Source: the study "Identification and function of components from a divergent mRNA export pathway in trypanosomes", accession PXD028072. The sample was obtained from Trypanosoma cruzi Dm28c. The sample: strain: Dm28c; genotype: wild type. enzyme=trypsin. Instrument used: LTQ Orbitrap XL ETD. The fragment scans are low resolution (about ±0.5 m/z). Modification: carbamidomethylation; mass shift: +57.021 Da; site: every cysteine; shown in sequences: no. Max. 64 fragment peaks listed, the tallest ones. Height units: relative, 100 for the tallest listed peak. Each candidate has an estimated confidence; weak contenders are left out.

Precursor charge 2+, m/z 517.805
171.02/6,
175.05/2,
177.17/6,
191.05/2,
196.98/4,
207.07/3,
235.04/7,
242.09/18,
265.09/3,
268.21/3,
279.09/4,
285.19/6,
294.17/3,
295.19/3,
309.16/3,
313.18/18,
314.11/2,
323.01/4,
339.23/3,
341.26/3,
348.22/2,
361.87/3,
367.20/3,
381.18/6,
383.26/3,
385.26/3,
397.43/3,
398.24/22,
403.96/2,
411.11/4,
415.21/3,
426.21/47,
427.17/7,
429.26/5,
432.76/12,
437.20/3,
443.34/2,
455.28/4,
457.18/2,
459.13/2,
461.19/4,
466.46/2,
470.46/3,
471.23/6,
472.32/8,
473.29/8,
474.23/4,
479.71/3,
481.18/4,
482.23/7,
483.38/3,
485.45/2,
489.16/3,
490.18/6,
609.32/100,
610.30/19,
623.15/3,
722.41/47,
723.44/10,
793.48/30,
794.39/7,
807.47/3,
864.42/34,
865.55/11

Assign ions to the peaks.
b2 171.02
b3 242.09
a4 285.19
y2 294.17
b4-H2O 295.19
b4 313.18
a5 398.24
b5 426.21
b5 13C 427.17
y8++ 432.76
y5 609.32
y5 13C 610.30
y6 722.41
y6 13C 723.44
y7 793.48
y7 13C 794.39
y8 864.42
y8 13C 865.55

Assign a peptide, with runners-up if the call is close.
GLAALPAFFK (0.99)